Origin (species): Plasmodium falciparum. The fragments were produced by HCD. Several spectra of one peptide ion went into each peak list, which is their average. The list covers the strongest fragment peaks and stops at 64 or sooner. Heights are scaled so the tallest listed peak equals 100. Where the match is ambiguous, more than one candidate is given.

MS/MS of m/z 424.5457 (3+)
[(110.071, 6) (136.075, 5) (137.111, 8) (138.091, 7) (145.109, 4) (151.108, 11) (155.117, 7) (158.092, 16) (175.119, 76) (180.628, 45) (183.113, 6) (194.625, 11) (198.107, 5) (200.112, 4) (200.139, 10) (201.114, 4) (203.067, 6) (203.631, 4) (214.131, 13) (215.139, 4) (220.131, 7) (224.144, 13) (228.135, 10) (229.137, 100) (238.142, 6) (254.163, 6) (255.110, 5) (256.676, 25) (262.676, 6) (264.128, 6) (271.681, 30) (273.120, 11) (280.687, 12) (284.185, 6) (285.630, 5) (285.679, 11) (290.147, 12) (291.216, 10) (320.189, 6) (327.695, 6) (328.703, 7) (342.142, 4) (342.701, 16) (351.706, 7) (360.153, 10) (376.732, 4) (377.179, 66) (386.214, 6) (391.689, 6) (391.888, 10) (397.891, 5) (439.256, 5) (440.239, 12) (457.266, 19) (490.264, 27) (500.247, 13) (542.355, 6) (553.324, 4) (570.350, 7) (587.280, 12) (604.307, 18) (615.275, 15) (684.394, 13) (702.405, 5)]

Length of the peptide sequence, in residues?
Residues: 9.

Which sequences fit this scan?
[iTRAQ4plex]-RSS[Phospho]INISDR, probability 85%; alternatively [iTRAQ4plex]-RS[Phospho]SINISDR, probability 15%

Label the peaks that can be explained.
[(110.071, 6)[?] (136.075, 5)[?] (137.111, 8)[?] (138.091, 7)[?] (145.109, 4)[cleaved tag] (151.108, 11)[b1++] (155.117, 7)[?] (158.092, 16)[y1-NH3] (175.119, 76)[y1] (180.628, 45)[?] (183.113, 6)[?] (194.625, 11)[b2++] (198.107, 5)[?] (200.112, 4)[?] (200.139, 10)[IN-CO internal] (201.114, 4)[?] (203.067, 6)[SD internal] (203.631, 4)[?] (214.131, 13)[?] (215.139, 4)[?] (220.131, 7)[?] (224.144, 13)[?] (228.135, 10)[IN internal] (229.137, 100)[b3-H3PO4++] (238.142, 6)[?] (254.163, 6)[?] (255.110, 5)[?] (256.676, 25)[?] (262.676, 6)[?] (264.128, 6)[?] (271.681, 30)[?] (273.120, 11)[y2-NH3] (280.687, 12)[?] (284.185, 6)[?] (285.630, 5)[?] (285.679, 11)[b4-H3PO4++] (290.147, 12)[y2] (291.216, 10)[?] (320.189, 6)[?] (327.695, 6)[?] (328.703, 7)[?] (342.142, 4)[?] (342.701, 16)[b5-H3PO4++] (351.706, 7)[?] (360.153, 10)[y3-NH3] (376.732, 4)[?] (377.179, 66)[y3] (386.214, 6)[?] (391.689, 6)[b5++] (391.888, 10)[p-H3PO4+++] (397.891, 5)[?] (439.256, 5)[?] (440.239, 12)[?] (457.266, 19)[b3-H3PO4] (490.264, 27)[y4] (500.247, 13)[?] (542.355, 6)[?] (553.324, 4)[?] (570.350, 7)[b4-H3PO4] (587.280, 12)[y5-NH3] (604.307, 18)[y5] (615.275, 15)[?] (684.394, 13)[b5-H3PO4] (702.405, 5)[?]]

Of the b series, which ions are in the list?
b1, b2 and b5.

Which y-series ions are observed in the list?
y1, y2, y3, y4 and y5.

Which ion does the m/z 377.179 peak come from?
The m/z 377.179 peak is y3, meaning the last 3 residues (SDR), charge 1+.